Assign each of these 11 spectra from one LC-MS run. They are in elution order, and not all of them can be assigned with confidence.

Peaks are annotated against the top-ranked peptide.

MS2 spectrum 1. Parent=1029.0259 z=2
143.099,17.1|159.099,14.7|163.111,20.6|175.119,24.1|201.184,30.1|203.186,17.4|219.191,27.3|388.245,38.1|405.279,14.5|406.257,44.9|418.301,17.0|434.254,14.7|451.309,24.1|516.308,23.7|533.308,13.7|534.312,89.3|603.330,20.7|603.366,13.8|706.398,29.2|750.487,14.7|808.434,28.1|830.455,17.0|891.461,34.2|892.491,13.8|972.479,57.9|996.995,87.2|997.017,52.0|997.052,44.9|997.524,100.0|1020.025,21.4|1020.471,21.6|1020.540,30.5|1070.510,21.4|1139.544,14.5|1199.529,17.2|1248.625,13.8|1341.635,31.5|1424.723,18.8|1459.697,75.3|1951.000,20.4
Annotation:
175.119 → y1
808.434 → y8
1070.510 → y10
1199.529 → y11
406.257 → b1
534.312 → b2
891.461 → y9-CH4SO
1248.625 → y12-CH4SO
516.308 → b2-H2O
603.366 → a3
997.017 → parent-CH4SO²⁺
1020.025 → parent-H2O²⁺
997.524 → parent-CH4SO²⁺ iso1
Proposed peptide: [iTRAQ8plex]-TQPNIEDM[Oxidation]GALYSAAR
ID confidence: fairly high, 90%
Mods: an iTRAQ 8-plex tag on the N-terminus and oxidation on M8; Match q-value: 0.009

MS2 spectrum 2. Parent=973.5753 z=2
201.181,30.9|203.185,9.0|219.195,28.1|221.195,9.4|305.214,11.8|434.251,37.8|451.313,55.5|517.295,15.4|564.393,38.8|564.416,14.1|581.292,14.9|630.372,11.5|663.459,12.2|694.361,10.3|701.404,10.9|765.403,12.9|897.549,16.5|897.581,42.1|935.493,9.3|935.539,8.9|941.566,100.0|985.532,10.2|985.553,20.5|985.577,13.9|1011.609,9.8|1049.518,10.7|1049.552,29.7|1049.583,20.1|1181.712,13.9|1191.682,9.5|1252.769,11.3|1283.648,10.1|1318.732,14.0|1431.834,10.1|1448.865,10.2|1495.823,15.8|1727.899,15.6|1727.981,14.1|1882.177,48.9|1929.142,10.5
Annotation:
451.313 → y1
564.393 → y2
663.459 → y3
897.581 → y5
1011.609 → y6
1181.712 → y8
1252.769 → y9
434.251 → b1
581.292 → b2
694.361 → b3
765.403 → b4
935.493 → b6
1049.552 → b7
1283.648 → b9
1495.823 → b11
1448.865 → y11-CH4SO
630.372 → b3-CH4SO
701.404 → b4-CH4SO
985.553 → b7-CH4SO
1318.732 → b10-CH4SO
941.566 → parent-CH4SO²⁺
Proposed peptide: [iTRAQ8plex]-EM[Oxidation]IAGLNPHVIK[iTRAQ8plex]
ID confidence: high, 99%
Mods: an iTRAQ 8-plex tag on the N-terminus, oxidation on M2 and an iTRAQ 8-plex tag on K12; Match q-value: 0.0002

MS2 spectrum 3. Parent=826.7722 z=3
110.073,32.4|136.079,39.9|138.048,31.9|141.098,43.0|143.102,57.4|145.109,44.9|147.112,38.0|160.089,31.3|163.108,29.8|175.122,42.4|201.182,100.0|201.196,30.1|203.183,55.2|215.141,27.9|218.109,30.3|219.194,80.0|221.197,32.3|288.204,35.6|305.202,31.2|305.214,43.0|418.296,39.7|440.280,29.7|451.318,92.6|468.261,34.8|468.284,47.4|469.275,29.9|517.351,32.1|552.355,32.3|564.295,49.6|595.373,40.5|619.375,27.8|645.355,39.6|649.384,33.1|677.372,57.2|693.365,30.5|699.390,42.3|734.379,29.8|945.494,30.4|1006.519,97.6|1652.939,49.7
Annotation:
451.318 → y1
552.355 → y2
699.390 → y3
564.295 → b3
677.372 → b4
1006.519 → b8
649.384 → a4
305.214 → whole tag
Proposed peptide: [iTRAQ8plex]-DSGIGSQGITNSINMM[Oxidation]TK[iTRAQ8plex]
ID confidence: medium, 80%
Not ruled out: [iTRAQ8plex]-DSGIGSQGITNSINM[Oxidation]MTK[iTRAQ8plex] [very low, 10%]
Same sequence; the site is what is uncertain.

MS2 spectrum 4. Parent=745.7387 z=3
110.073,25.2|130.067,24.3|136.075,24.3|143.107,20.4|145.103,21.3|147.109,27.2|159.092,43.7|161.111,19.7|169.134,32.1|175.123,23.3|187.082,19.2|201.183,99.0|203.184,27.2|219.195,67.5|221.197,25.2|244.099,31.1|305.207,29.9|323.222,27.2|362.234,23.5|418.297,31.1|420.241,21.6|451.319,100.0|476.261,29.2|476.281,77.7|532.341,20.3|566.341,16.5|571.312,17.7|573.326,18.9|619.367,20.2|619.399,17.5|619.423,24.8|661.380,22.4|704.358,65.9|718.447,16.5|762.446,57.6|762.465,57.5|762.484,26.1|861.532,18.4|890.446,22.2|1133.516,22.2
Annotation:
451.319 → y1
619.399 → y3
418.297 → b1
532.341 → b2
619.367 → b3
718.447 → b4
159.092 → imm(W)
Proposed peptide: [iTRAQ8plex]-LNSVNWGEGGNALPAK[iTRAQ8plex]
ID confidence: medium, 80%

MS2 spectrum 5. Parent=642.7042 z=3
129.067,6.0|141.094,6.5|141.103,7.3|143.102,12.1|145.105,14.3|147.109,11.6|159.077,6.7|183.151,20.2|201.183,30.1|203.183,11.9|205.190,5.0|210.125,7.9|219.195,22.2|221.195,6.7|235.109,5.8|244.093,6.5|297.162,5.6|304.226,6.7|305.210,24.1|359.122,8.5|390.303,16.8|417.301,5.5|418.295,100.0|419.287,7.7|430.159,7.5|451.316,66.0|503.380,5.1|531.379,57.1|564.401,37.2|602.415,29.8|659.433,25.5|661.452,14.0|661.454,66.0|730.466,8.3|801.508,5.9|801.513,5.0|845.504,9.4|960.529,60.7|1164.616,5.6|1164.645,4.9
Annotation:
451.316 → y1
564.401 → y2
661.454 → y3
418.295 → b1
531.379 → b2
602.415 → b3
659.433 → b4
845.504 → b6
960.529 → b7
1164.616 → b9
801.513 → y5-H2O
390.303 → a1
503.380 → a2
129.067 → int AG
159.077 → int GT
244.093 → int GAD
305.210 → whole tag
Proposed peptide: [iTRAQ8plex]-IIAGADDFGTPLK[iTRAQ8plex]
ID confidence: high, 99%
Mods: an iTRAQ 8-plex tag on the N-terminus and an iTRAQ 8-plex tag on K13; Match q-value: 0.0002

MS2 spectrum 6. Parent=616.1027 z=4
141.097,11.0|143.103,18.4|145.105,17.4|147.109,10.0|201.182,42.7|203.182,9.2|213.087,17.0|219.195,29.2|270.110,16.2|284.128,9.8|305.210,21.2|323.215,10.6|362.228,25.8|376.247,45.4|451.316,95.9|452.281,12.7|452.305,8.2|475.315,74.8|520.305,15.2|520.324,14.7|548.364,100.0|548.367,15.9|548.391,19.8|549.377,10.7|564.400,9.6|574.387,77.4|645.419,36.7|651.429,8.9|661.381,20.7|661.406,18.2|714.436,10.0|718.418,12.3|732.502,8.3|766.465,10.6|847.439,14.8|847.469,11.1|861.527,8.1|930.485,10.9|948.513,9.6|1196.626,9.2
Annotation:
451.316 → y1
548.367 → y2
861.527 → y5
376.247 → b1
475.315 → b2
574.387 → b3
645.419 → b4
714.436 → b5-H2O
213.087 → int PD
305.210 → whole tag
Proposed peptide: [iTRAQ8plex]-AVVASSSGGPDAALIEALPK[iTRAQ8plex]
ID confidence: fairly high, 90%
Mods: an iTRAQ 8-plex tag on the N-terminus and an iTRAQ 8-plex tag on K20; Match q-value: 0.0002

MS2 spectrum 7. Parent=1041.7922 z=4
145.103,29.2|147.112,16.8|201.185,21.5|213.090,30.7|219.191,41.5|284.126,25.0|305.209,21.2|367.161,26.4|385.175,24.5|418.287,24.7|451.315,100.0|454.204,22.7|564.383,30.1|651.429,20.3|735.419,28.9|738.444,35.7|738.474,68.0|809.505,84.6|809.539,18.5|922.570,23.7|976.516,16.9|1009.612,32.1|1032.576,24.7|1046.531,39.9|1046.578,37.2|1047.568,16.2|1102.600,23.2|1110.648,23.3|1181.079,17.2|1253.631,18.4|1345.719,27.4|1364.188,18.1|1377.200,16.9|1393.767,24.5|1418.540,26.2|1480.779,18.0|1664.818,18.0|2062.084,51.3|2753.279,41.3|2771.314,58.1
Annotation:
451.315 → y1
651.429 → y3
738.474 → y4
809.505 → y5
922.570 → y6
1009.612 → y7
1110.648 → y8
1393.767 → y11
418.287 → b1
1046.531 → b6
1480.779 → b10
2771.314 → b22
1181.079 → b18-H2O²⁺
2753.279 → b22-H2O
305.209 → whole tag
Proposed peptide: [iTRAQ8plex]-LQQQEDPLSHEHETTTSLGSFTPDATSIASSIK[iTRAQ8plex]
ID confidence: fairly high, 90%
Mods: an iTRAQ 8-plex tag on the N-terminus and an iTRAQ 8-plex tag on K33; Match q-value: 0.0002

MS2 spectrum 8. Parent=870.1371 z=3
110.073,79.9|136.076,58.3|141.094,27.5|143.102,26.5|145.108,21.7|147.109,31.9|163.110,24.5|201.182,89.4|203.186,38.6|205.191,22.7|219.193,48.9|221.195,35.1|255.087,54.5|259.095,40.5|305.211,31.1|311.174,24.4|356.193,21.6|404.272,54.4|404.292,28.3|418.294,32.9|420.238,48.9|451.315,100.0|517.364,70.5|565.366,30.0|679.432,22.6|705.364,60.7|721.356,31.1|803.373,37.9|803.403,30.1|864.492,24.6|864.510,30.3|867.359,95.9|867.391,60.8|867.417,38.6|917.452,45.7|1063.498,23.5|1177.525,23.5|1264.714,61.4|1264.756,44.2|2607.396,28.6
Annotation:
451.315 → y1
565.366 → y2
864.510 → y5
867.391 → b5
1063.498 → b7
1177.525 → b8
305.211 → whole tag
Proposed peptide: [iTRAQ8plex]-M[Oxidation]DNADPVNLQNLVDIANK[iTRAQ8plex]
ID confidence: fairly high, 90%
Mods: an iTRAQ 8-plex tag on the N-terminus, oxidation on M1 and an iTRAQ 8-plex tag on K18; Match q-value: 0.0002

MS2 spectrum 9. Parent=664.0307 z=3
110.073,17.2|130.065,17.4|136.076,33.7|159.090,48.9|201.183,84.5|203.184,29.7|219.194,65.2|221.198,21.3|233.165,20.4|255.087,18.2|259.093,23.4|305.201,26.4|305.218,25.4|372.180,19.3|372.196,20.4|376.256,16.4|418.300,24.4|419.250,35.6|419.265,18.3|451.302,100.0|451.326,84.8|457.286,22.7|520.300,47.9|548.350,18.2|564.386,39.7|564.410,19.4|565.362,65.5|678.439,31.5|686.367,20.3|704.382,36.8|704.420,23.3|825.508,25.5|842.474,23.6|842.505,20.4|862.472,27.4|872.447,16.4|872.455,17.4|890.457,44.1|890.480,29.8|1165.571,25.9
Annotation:
565.362 → y2
678.439 → y3
825.508 → y4
419.250 → b1
520.300 → b2
704.382 → b4
890.457 → b5
1165.571 → b7
686.367 → b4-H2O
872.455 → b5-H2O
862.472 → a5
159.090 → imm(W)
Proposed peptide: [iTRAQ8plex]-NTPSWFQFLNK[iTRAQ8plex]
ID confidence: high, 99%
Mods: an iTRAQ 8-plex tag on the N-terminus and an iTRAQ 8-plex tag on K11; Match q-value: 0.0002

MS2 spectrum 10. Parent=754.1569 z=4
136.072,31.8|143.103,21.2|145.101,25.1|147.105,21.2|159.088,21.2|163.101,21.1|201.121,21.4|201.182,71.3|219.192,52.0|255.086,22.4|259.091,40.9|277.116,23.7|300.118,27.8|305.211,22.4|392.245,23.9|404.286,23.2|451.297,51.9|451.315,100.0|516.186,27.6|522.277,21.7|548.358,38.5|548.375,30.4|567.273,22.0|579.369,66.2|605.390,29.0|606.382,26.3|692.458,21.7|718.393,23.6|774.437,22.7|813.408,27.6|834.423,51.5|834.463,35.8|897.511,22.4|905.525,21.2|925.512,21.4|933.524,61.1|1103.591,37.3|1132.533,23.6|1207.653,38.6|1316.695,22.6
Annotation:
451.315 → y1
579.369 → y3
692.458 → y4
1207.653 → y9
834.463 → b5
933.524 → b6
905.525 → a6
300.118 → int PSD
305.211 → whole tag
Proposed peptide: [iTRAQ8plex]-LETGEVIGVFESIQPSDTDLGAK[iTRAQ8plex]
ID confidence: fairly high, 90%
Mods: an iTRAQ 8-plex tag on the N-terminus and an iTRAQ 8-plex tag on K23; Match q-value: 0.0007

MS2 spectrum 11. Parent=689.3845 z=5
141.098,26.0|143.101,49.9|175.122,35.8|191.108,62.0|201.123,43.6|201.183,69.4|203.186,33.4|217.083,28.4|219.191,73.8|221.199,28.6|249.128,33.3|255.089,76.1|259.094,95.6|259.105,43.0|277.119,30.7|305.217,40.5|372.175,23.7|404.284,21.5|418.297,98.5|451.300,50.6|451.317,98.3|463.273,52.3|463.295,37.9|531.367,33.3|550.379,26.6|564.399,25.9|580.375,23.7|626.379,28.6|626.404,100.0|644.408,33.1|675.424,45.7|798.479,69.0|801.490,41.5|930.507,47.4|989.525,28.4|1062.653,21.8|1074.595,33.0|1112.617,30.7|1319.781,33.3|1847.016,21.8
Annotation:
175.122 → y1
798.479 → y7
644.408 → y9²⁺
1847.016 → y14
989.525 → y15²⁺
418.297 → b1
675.424 → b4
Proposed peptide: [iTRAQ8plex]-IIGSLSGTLGYVMSEVEDGK[iTRAQ8plex]PLSQVVR
ID confidence: fairly high, 90%
Mods: an iTRAQ 8-plex tag on the N-terminus and an iTRAQ 8-plex tag on K20; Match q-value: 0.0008

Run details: Organism(s): Arachis hypogaea. Conditions of this sample: run type: fraction series; material: shell; extract: high-pH reversed-phase peptide fraction; itraq channels: mixed treatment conditions. Digestion of the proteins employed trypsin. Tandem mass spectra were obtained on TripleTOF 5600.